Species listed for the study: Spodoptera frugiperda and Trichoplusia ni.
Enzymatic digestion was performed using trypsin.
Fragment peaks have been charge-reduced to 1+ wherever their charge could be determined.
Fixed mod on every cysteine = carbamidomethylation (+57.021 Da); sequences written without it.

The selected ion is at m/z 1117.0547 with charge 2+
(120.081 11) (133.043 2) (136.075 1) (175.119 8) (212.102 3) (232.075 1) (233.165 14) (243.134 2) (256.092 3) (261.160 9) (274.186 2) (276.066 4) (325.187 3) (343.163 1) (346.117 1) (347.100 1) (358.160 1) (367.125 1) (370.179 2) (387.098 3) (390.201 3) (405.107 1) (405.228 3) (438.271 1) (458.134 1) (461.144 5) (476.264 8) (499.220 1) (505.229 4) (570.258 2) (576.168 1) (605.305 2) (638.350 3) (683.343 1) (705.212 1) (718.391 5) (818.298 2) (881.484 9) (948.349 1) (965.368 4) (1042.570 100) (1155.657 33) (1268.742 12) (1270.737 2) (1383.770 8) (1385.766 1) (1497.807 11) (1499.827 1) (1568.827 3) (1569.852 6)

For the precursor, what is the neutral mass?
Using (m/z − 1.00728) × 2, the mass is 2232.095 Da.

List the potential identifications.
FLEDCANDIIPNILEAMVR
Confidence in the match: 0.99

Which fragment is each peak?
120.081 → immonium F
133.043 → immonium C(cam)
175.119 → y1
212.102 → int. PN
232.075 → int. CA
233.165 → a2
243.134 → int. LE
261.160 → b2
274.186 → y2
276.066 → int. DC
325.187 → int. IPN
343.163 → int. NDI
346.117 → int. CAN
347.100 → int. DCA
358.160 → int. LED
387.098 → int. EDC-18
390.201 → b3
405.107 → int. EDC
405.228 → y3
438.271 → int. IIPN
461.144 → int. DCAN
476.264 → y4
505.229 → b4
605.305 → y5
638.350 → int. PNILEA
718.391 → y6
948.349 → b8-17
965.368 → b8
1042.570 → y9
1155.657 → y10
1268.742 → y11
1383.770 → y12
1497.807 → y13

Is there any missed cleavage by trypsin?
None present.

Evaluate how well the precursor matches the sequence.
The deviation from the calculated m/z of 1117.0532 is +1.3 ppm.

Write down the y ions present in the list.
y1, y2, y3, y4, y5, y6, y9, y10, y11, y12 and y13.

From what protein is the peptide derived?
Mitochondrial import inner membrane translocase subunit TIM44 (LOC118267829, A0A9R0D2Q3, Spodoptera frugiperda), residues 299 to 317 (other genes whose proteins hold it: 2).